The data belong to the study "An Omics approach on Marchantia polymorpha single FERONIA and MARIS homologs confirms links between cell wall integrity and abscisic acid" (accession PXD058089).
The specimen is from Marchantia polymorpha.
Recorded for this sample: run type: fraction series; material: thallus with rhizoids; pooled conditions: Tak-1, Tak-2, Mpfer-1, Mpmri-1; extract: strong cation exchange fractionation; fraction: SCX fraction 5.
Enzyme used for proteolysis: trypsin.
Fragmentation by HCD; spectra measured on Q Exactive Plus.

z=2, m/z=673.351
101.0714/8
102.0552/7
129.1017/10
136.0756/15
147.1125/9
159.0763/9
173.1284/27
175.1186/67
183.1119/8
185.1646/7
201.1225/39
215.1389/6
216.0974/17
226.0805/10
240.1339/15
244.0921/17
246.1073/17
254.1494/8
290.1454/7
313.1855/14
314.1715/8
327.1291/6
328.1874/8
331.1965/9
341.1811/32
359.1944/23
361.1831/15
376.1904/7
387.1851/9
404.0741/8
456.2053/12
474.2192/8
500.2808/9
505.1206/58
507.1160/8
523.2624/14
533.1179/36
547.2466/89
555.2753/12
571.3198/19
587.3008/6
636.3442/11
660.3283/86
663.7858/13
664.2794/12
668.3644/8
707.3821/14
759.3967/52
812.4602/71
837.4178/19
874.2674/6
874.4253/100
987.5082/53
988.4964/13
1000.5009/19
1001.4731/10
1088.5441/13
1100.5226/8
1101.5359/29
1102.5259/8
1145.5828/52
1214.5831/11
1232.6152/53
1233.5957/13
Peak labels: 175.1186 [y1+]; 290.1454 [y2+]; 361.1831 [y3+]; 547.2466 [y5+]; 660.3283 [y6+]; 759.3967 [y7+]; 874.4253 [y8+]; 987.5082 [y9+]; 1088.5441 [y10+]; 1145.5828 [y11+]; 1232.6152 [y12+]; 201.1225 [b2+]; 359.1944 [b4+]; 587.3008 [b6+]; 1214.5831 [y12-H2O+]; 183.1119 [b2-H2O+]; 240.1339 [b3-H2O+]; 341.1811 [b4-H2O+]; 668.3644 [b7-H2O+]; 173.1284 [a2+]; 331.1965 [a4+]; 159.0763 [int GT]; 215.1389 [int TL]; 246.1073 [int SGT]; 328.1874 [int LDV]; 387.1851 [int GTLD]; 102.0552 [imm E]
Call: ISGTLDVIGEADR
ID confidence: 99%
PTMs: none
Chemical formula: C56H96N16O22
Theoretical neutral mass: 1344.6885 Da
Share of listed intensity explained: 59%
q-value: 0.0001